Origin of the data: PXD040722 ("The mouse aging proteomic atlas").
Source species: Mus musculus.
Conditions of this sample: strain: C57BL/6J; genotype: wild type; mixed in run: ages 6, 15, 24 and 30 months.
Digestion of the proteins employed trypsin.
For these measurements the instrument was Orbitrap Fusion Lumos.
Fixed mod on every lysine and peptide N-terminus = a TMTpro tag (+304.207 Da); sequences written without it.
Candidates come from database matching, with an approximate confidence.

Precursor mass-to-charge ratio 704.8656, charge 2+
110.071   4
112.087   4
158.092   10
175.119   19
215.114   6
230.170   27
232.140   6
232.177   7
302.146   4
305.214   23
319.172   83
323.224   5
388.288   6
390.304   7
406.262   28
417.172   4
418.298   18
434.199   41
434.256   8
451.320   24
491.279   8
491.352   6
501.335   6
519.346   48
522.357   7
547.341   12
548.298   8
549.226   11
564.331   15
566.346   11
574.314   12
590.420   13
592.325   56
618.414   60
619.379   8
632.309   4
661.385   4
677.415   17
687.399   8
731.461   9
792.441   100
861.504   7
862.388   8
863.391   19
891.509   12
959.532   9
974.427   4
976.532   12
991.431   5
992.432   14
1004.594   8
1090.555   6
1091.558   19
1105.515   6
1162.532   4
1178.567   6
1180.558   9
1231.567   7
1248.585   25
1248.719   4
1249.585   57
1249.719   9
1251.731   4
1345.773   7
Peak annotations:
  112.087 immonium R-NH3
  158.092 y1-NH3
  175.119 y1
  215.114 y2-NH3
  232.140 y2
  302.146 y3-NH3
  305.214 cleaved tag
  319.172 y3
  390.304 a1
  417.172 y4-NH3
  418.298 b1
  434.199 y4
  519.346 a2
  547.341 b2
  549.226 y5
  731.461 b4
  862.388 y8
  991.431 y9
  1090.555 b7
Ranking:
* LEAIEDDSGR (99%)
Chemical formula: C52[13C]7H98N14[15N]2O23 | Mass error: +0.0 ppm | Backbone bonds with an ion: 8 of 9 | Measured neutral mass: 1407.717 Da